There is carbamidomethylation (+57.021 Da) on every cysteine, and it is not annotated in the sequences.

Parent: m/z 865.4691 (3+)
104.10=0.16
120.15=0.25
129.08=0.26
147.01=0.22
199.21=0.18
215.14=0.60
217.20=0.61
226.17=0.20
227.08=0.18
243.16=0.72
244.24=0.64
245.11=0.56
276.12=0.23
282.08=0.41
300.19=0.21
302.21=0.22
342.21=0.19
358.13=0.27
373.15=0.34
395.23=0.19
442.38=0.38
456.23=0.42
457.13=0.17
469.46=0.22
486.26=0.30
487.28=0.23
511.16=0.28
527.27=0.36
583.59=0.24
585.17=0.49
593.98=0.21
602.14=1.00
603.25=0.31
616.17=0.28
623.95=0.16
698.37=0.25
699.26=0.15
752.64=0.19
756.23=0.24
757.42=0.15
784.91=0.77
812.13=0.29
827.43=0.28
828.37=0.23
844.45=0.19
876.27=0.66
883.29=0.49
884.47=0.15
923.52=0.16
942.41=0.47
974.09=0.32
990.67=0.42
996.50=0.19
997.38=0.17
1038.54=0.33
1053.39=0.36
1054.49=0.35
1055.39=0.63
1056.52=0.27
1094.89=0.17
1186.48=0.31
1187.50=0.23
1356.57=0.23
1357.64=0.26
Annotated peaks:
147.01: y1
486.26: y4
585.17: y5
698.37: y6
942.41: y8
1055.39: y9
1186.48: y10
593.98: y10++
1356.57: y12
876.27: y16++
990.67: y18++
752.64: y20+++
784.91: y21+++
243.16: b2
844.45: b7
129.08: y1-H2O
226.17: y2-H2O
996.50: b18-H2O++
215.14: a2
827.43: y7 or y15++
104.10: immonium M
120.15: immonium F
1056.52: y9 isotope
1187.50: y10 isotope
Rank 1: LEPFQNDPLAIGIMLDELVNKPK (prob. 99%)
Modifications: none
Chemical formula: C118H192N28O35S
Monoisotopic mass: 2593.3826 Da
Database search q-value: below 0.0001
Protein match: Uncharacterized protein (SPN3US_0080, G5DEH3)
Protein positions: 73-95
Species: Salmonella phage
Neutral mass: 2593.385 Da

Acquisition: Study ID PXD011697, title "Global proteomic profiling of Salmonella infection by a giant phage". The sample analysed here came from Salmonella phage SPN3US. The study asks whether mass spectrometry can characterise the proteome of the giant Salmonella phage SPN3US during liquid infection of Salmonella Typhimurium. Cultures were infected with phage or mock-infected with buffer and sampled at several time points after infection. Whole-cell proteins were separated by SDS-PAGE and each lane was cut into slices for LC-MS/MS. The sample: material: cells; medium: M9CA medium with glucose. Proteins were digested with trypsin. For these measurements the instrument was Orbitrap Fusion Lumos. The fragment scans are low resolution (about ±0.5 m/z).